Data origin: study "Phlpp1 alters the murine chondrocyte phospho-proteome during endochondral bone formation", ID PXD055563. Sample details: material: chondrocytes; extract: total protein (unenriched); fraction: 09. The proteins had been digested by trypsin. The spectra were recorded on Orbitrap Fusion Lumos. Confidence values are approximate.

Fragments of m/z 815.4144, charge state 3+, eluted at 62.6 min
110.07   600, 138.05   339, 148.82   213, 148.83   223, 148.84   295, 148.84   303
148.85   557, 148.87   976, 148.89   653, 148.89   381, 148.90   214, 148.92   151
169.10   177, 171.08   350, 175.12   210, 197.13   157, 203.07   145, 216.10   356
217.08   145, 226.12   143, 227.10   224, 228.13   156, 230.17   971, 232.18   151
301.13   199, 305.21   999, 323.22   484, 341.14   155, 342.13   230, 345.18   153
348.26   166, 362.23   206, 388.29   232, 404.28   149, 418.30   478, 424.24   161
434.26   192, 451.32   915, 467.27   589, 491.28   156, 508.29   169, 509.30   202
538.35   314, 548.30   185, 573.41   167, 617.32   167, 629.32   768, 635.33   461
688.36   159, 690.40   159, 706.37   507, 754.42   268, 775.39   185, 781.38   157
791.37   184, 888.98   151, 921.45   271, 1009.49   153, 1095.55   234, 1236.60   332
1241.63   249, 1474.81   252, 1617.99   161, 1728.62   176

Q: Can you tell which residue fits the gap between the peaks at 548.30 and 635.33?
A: Spacing 87.03 -> serine (S), residue mass 87.03.

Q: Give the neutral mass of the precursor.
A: Neutral mass: 2443.221 Da; formula: (m/z − 1.00728) × 3.

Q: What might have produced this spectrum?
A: [TMTpro]-GDASASQVTDIPEDSESK[TMTpro]
Confidence: 99%

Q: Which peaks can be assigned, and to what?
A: 305.21 whole tag | 451.32 y1+ | 706.37 b5+ | 635.33 b4+ | 1236.60 b10+ | 538.35 y2+ | 921.45 b7+ | 754.42 y4+ | 1095.55 y7+ | 342.13 internal PED | 362.23 b1+ | 548.30 b3+ | 775.39 b6-H2O+ | 617.32 b4-H2O+ | 688.36 b5-H2O+

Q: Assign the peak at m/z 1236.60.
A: Identity of m/z 1236.60: b10+ - the first 10 residues (GDASASQVTD), charge 1+.

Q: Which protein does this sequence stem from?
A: ATPase family AAA domain-containing protein 2 (Atad2, Q8CDM1), residues 921 to 938.

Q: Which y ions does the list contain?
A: y1, y2, y4 and y7.

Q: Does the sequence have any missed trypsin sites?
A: None.